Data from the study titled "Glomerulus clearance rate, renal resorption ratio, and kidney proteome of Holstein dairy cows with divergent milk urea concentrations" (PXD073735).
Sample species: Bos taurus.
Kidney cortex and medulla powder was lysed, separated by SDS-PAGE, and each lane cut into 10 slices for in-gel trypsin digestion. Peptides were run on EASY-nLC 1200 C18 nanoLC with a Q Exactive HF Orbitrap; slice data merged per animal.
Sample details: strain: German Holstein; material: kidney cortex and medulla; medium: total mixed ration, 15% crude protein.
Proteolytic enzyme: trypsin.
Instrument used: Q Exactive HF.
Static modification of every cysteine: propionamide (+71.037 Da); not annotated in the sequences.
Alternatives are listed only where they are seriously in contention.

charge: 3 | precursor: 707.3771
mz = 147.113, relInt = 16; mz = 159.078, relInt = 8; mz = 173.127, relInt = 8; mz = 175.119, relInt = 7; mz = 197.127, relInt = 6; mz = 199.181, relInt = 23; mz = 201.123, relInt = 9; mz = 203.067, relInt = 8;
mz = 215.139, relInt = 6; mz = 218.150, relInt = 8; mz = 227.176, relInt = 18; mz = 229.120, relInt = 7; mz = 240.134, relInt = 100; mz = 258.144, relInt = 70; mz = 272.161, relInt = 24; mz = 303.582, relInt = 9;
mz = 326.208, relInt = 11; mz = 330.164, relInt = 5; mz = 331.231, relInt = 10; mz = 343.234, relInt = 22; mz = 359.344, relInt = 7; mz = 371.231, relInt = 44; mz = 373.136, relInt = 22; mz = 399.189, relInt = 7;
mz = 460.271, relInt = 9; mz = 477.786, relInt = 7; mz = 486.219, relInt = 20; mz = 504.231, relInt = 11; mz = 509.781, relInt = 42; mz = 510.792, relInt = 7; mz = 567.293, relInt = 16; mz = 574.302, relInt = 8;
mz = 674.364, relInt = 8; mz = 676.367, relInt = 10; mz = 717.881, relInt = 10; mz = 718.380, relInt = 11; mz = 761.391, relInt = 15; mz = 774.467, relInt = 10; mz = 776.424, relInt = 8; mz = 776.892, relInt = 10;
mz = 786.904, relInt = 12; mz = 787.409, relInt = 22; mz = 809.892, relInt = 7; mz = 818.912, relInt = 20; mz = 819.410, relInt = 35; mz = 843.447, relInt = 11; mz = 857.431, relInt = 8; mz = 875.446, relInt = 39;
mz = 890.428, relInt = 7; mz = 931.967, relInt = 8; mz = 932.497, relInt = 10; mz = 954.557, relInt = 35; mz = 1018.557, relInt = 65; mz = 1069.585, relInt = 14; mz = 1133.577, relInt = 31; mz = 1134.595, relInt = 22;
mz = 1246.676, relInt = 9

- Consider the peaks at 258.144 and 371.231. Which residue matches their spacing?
  Between the peaks lies a gap of 113.087, matching leucine or isoleucine (L/I), for which the residue mass is 113.084.

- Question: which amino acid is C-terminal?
  Lysine [K].

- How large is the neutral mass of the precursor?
  Result 2119.109 Da; calc: (m/z − 1.00728) × 3.

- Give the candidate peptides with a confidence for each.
  - GSLLIDSSTIDPM[Oxidation]VSKELAK (prob. 99%)

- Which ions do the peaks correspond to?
  147.113 (y1), 197.127 (int. TI-H2O), 199.181 (int. LL-CO), 201.123 (y2-NH3), 203.067 (int. DS), 215.139 (int. TI), 218.150 (y2), 227.176 (int. LL), 229.120 (int. ID), 240.134 (b3-H2O), 258.144 (b3), 330.164 (int. TID), 331.231 (y3), 343.234 (a4), 371.231 (b4), 460.271 (y4), 477.786 (y9-CH4SO(2+)), 509.781 (y9(2+)), 567.293 (y10(2+)), 674.364 (y12(2+)), 717.881 (y13(2+)), 718.380 (y13(2+)+i), 761.391 (y14(2+)), 774.467 (y7), 786.904 (y15-CH4SO(2+)), 787.409 (y15-CH4SO(2+)+i), 809.892 (y15-H2O(2+)), 818.912 (y15(2+)), 819.410 (y15(2+)+i), 843.447 (y16-CH4SO(2+)), 875.446 (y16(2+)), 954.557 (y9-CH4SO), 1018.557 (y9), 1069.585 (y10-CH4SO), 1133.577 (y10), 1246.676 (y11)

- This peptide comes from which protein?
  3-hydroxyisobutyrate dehydrogenase, mitochondrial (HIBADH, Q2HJD7), residues 126 to 145.

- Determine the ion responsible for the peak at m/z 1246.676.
  You are looking at y11 at m/z 1246.676, which corresponds to the last 11 residues (IDPMVSKELAK), charge 1+.

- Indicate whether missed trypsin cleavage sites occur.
  Uncut after K16; total 1.